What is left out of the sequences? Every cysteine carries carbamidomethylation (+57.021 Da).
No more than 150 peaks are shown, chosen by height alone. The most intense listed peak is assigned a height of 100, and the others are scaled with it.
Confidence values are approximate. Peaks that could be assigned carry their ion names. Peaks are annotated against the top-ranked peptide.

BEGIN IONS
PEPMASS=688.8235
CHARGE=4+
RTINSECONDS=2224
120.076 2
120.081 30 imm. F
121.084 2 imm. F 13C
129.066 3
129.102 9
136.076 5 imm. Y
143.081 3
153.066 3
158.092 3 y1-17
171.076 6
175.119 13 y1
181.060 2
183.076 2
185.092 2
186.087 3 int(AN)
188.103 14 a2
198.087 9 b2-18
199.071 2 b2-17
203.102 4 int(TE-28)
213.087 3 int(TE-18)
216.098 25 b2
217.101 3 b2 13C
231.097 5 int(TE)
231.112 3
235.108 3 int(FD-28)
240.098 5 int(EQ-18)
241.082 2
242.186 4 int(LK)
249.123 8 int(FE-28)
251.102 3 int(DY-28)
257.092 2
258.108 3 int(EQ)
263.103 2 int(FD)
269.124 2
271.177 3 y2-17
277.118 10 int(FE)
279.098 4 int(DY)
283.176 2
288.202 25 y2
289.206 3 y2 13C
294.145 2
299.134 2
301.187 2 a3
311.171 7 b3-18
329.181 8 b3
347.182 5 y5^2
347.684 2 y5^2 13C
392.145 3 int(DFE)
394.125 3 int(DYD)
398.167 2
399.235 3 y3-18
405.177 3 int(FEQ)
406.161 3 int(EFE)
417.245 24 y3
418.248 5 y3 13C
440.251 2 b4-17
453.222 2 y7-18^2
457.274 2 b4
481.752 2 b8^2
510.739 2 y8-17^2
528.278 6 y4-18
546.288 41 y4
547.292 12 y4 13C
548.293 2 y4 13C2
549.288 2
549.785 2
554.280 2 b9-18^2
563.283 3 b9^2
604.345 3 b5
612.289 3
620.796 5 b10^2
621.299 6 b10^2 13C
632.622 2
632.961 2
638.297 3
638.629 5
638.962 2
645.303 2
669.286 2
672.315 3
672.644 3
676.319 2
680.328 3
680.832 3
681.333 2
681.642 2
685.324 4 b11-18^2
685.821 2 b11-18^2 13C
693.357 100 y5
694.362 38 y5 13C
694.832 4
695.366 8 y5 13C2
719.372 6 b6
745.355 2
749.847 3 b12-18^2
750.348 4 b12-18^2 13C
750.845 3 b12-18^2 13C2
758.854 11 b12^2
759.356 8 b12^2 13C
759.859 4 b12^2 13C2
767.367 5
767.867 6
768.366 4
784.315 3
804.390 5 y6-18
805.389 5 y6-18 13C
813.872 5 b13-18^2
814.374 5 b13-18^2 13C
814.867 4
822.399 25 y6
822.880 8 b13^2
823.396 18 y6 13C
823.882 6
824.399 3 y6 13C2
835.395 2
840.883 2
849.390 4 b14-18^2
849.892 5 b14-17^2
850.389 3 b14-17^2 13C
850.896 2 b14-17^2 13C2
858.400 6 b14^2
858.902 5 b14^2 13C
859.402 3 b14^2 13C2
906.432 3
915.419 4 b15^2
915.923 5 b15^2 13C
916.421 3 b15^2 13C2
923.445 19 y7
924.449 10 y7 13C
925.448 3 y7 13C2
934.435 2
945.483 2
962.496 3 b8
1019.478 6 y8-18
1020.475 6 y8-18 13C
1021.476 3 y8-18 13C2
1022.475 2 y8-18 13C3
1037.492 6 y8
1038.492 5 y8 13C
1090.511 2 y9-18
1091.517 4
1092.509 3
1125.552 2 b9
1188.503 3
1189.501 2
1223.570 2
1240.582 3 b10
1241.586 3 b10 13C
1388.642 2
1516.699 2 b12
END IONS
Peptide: NTLKFDKDYDFEQANTEFEELR, 0.99
Mods: none; Elemental formula: C122H178N30O43; Monoisotopic mass: 2751.2664 Da; Mass error: -0.5 ppm; Backbone bonds with an ion: 18 of 21; Neutral mass: 2751.265 Da

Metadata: Digestion: trypsin. MS instrument: Orbitrap Fusion.